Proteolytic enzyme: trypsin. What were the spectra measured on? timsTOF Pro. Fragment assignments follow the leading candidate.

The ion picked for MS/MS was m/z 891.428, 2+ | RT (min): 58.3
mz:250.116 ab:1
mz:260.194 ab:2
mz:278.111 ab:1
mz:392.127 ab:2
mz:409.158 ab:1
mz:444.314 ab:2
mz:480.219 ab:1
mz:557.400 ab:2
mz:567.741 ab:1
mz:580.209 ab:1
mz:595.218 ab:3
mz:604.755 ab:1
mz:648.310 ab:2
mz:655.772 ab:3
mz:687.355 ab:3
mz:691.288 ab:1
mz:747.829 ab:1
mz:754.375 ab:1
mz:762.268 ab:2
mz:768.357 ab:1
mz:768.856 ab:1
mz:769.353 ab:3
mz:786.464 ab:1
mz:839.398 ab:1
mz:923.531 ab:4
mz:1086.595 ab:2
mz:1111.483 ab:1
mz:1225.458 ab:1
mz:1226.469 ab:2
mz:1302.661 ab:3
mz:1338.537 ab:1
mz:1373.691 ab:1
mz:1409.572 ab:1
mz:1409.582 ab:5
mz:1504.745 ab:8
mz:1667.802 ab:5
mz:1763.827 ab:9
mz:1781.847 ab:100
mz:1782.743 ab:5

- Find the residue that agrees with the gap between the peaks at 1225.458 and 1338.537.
  A residue mass of 113.084, that of leucine or isoleucine (L/I), matches the observed gap of 113.079.

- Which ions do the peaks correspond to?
  260.194 = y2, 444.314 = y4, 557.400 = y5, 786.464 = y7, 923.531 = y8, 1086.595 = y9, 1302.661 = y11, 1373.691 = y12, 687.355 = y12²⁺, 1504.745 = y13, 1667.802 = y14, 278.111 = b2, 409.158 = b3, 595.218 = b5, 1225.458 = b10, 1338.537 = b11, 1409.582 = b12, 392.127 = b3-NH3, 250.116 = a2, 1781.847 = p, 480.219 = internal HNDI

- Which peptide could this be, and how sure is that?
  NYMADTYHNDIALIK 0.99

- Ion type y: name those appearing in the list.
  y2, y4, y5, y7, y8, y9, y11, y12, y13 and y14.

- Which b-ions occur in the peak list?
  b2, b3, b5, b10, b11 and b12.

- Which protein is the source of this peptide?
  coagulation factor Xa (f10, A0A6P6NQU5, Carassius auratus), residues 324 to 338 (shared; other genes: 4).